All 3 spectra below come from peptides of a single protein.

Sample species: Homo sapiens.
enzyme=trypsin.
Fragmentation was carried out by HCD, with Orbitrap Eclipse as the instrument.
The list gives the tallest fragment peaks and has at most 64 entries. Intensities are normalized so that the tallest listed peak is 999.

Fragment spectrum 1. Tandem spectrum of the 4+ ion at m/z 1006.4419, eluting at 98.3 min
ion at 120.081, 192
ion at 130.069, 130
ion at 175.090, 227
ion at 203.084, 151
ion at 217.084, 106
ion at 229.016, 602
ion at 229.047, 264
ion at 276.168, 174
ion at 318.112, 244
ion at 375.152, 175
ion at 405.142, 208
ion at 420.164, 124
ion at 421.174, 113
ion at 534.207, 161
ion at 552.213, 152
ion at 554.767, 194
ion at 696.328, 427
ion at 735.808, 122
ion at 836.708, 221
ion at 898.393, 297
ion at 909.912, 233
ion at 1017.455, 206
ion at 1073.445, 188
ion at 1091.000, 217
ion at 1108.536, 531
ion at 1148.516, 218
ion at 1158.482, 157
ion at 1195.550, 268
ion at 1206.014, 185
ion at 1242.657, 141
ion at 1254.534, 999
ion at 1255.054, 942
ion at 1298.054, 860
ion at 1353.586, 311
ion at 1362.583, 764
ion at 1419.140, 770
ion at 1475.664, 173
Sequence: MADSFFGTDTILESPDDFSQHDQDKSPLSDSGFETR
How sure: 0.99
Annotated peaks: 276.17 [y2+], 696.33 [y6+], 898.39 [y8+], 1108.54 [y10+], 554.77 [y10++], 1195.55 [y11+], 909.91 [y16++], 1017.46 [y18++], 1091.00 [y19++], 1148.52 [y20++], 1206.01 [y21++], 1254.53 [y22++], 836.71 [y22+++], 1298.05 [y23++], 1362.58 [y24++], 1419.14 [y25++], 1475.66 [y26++], 203.08 [b2+], 318.11 [b3+], 405.14 [b4+], 552.21 [b5+], 1073.45 [b10+], 1353.59 [y24-H2O++], 534.21 [b5-H2O+], 175.09 [a2+], 217.08 [TD internal], 375.15 [GTDT internal], 421.17 [ADSF internal], 120.08 [imm(F)]

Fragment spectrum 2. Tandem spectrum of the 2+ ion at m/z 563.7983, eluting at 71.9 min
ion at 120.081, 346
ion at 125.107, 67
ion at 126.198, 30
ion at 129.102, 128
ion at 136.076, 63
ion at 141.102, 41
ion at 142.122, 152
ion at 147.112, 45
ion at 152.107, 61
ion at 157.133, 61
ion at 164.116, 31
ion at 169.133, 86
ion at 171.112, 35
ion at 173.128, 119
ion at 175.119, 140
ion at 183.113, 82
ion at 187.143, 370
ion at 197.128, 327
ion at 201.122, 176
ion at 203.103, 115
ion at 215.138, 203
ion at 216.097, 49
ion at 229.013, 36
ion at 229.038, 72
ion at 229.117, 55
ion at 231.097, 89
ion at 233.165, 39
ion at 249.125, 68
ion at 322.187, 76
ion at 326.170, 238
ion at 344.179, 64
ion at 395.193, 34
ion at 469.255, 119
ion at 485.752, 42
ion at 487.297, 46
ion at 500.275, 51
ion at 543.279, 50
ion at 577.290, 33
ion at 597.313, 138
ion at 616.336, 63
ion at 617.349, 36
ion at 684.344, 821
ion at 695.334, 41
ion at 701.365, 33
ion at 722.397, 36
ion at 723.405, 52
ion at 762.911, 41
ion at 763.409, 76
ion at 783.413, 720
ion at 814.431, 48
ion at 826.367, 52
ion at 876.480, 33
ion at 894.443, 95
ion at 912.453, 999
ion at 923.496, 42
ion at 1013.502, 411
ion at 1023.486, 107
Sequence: LTEVSQFFR
How sure: 0.99
Annotated peaks: 175.12 [y1+], 322.19 [y2+], 469.26 [y3+], 597.31 [y4+], 684.34 [y5+], 783.41 [y6+], 912.45 [y7+], 1013.50 [y8+], 215.14 [b2+], 344.18 [b3+], 894.44 [y7-H2O+], 197.13 [b2-H2O+], 326.17 [b3-H2O+], 187.14 [a2+], 201.12 [EV-CO internal], 203.10 [TE-CO internal], 216.10 [SQ internal], 229.12 [EV internal], 231.10 [TE internal], 120.08 [imm(F)]

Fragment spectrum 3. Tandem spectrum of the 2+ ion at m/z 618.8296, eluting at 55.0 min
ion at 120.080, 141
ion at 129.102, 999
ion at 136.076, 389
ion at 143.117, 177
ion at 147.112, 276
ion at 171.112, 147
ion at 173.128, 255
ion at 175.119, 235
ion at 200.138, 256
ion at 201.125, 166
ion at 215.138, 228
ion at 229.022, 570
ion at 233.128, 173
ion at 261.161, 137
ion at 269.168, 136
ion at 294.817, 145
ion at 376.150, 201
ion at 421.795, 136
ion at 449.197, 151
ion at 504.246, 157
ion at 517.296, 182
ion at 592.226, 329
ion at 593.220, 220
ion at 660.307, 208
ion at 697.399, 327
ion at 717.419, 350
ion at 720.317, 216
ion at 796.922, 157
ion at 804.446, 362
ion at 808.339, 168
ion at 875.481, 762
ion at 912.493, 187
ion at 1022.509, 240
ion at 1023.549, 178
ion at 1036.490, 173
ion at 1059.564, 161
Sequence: ITM(ox)ASSLSSPVK
How sure: 0.99
Annotated peaks: 147.11 [y1+], 517.30 [y5+], 717.42 [y7+], 804.45 [y8+], 875.48 [y9+], 1022.51 [y10+], 215.14 [b2+], 129.10 [y1-H2O+], 1059.56 [y11-CH4SO+]

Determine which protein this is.
Ankyrin-3 (ANK3, Q12955).